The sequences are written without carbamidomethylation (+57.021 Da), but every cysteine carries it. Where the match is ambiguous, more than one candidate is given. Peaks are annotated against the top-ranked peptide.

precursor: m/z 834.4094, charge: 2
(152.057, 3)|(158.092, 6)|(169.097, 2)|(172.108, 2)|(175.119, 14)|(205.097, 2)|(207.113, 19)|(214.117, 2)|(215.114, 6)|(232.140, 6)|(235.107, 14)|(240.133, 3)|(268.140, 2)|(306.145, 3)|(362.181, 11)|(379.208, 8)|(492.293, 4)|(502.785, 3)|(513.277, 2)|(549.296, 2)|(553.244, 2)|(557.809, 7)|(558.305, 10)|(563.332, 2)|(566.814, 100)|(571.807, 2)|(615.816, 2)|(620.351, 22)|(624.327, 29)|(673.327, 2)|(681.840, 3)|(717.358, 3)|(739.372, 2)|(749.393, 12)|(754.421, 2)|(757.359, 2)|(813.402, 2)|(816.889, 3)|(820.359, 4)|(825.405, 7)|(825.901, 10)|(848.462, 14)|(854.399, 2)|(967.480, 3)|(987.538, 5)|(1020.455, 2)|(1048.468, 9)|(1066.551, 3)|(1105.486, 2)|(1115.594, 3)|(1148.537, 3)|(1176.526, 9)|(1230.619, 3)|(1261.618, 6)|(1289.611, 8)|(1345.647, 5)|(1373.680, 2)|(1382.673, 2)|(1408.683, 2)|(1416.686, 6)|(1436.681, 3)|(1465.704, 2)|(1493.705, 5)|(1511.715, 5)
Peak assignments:
566.814,y10^2+
624.327,y11^2+
620.351,y6
207.113,a2
175.119,y1
235.107,b2
848.462,y8
749.393,y7
362.181,y3-NH3
825.901,precursor-NH3^2+
558.305,y10-NH3^2+
1048.468,b9
1176.526,b11
1289.611,b12
379.208,y3
557.809,y10-H2O^2+
825.405,precursor-H2O^2+
232.140,y2
215.114,y2-NH3
158.092,y1-NH3
1261.618,a12
1416.686,y13-NH3
1345.647,y12-NH3
1493.705,b14
987.538,y9-NH3
820.359,b7
492.293,y4
1115.594,y10-NH3
1230.619,y11-NH3
502.785,y9^2+
1436.681,b13
717.358,y13^2+
681.840,y12^2+
1148.537,a11
306.145,b3
615.816,y11-NH3^2+
513.277,int QRVE
1408.683,a13
563.332,y5
205.097,int FG
1105.486,b10
553.244,b10^2+
673.327,y12-NH3^2+
1465.704,a14
Putative peptide: AYADDQRVEGAIFGR (0.99)
Modified residues: none; Formula: C72H110N22O24; Precursor error: -1.2 ppm; Share of listed intensity explained: 89%; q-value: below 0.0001; Species: Ruegeria pomeroyi; Precursor neutral mass: 1666.804 Da

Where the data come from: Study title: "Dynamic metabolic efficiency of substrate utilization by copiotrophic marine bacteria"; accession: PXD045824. The study covers Alteromonas macleodii and Ruegeria pomeroyi DSS-3. Experimental condition: strain: DSS-3; material: cells; medium: glucose + acetate. Protein digestion was performed with trypsin. The mass spectrometer used for acquisition was Orbitrap Fusion.